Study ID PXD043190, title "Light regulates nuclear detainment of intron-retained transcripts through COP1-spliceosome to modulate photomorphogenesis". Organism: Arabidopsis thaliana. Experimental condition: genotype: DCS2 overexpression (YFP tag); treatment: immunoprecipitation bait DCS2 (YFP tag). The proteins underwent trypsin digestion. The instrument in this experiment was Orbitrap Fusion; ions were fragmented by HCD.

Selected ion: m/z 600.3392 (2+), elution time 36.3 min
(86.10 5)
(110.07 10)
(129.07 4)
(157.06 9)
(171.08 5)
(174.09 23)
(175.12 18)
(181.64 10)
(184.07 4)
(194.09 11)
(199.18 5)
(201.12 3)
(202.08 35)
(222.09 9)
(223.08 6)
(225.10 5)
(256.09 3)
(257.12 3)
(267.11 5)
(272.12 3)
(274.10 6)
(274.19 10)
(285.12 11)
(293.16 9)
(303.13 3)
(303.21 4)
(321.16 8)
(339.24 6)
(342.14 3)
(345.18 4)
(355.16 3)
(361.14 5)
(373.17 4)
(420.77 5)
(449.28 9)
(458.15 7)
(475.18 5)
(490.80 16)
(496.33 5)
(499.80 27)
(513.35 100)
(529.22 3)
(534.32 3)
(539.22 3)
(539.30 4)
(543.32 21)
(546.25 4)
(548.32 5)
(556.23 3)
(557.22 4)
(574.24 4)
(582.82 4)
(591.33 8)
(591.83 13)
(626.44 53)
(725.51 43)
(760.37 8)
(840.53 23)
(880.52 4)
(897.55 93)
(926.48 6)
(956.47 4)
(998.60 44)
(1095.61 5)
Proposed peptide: NSTDPLKLGVR - 98%
Molecular formula: C51H90N16O17
Calculated mass: 1198.6670 Da
Explained intensity: 44%
Cleavages seen: 5 of 10
Neutral mass: 1198.664 Da
Cleavage: one end was not made by the enzyme
Residues whose order the peaks leave open: D4-G9
Assigned peaks:
imm(L/I) 86.10
a2 174.09
y1 175.12
b2-H2O 184.07
b2 202.08
y2 274.19
b3-H2O 285.12
b3 303.13
int(PLK) 339.24
y8++ 449.28
y9-H2O++ 490.80
y9++ 499.80
y10-H2O++ 534.32
y10++ 543.32
precursor-NH3++ 591.83
y8-NH3 880.52
y8 897.55
y9 998.60